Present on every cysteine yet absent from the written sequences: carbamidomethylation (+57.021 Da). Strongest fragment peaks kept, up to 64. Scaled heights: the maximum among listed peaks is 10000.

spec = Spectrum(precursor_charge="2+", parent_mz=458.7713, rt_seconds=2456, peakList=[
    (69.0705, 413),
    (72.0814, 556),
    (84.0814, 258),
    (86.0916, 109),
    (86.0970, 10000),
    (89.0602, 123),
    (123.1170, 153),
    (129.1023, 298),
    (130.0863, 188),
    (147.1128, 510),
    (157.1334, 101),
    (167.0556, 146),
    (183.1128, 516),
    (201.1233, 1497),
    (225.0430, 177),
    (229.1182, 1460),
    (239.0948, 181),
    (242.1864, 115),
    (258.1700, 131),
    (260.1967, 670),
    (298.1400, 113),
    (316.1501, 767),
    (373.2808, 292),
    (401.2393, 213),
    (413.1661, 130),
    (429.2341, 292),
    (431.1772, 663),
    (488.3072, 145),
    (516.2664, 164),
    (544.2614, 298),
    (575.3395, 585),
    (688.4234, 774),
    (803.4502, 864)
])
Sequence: IDISDILK
Probability: 98%
Other contenders: none
Formula: C41H73N9O14
Intensity explained: 88%
Order taken from the database: none
What each peak is: 86.0970 = imm. L/I, 201.1233 = a2+, 229.1182 = b2+, 803.4502 = y7+, 688.4234 = y6+, 316.1501 = int. DIS, 260.1967 = y2+, 431.1772 = int. DISD, 575.3395 = y5+, 147.1128 = y1+, 129.1023 = y1-H2O+, 544.2614 = b5+, 373.2808 = y3+, 429.2341 = b4+, 84.0814 = imm. K-NH3, 401.2393 = a4+, 130.0863 = y1-NH3+, 516.2664 = a5+, 488.3072 = y4+, 242.1864 = y2-H2O+, 298.1400 = int. DIS-H2O

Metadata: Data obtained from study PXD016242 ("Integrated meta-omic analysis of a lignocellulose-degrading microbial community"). Sample details: organism: SEM1b microbial consortium (Ruminiclostridium thermocellum, Coprothermobacter proteolyticus, Methanothermobacter thermautotrophicus and others); material: cells from culture; medium: spruce cellulose medium; time: 13 h. Proteins were proteolysed with trypsin. Run on Q Exactive, fragmented with HCD.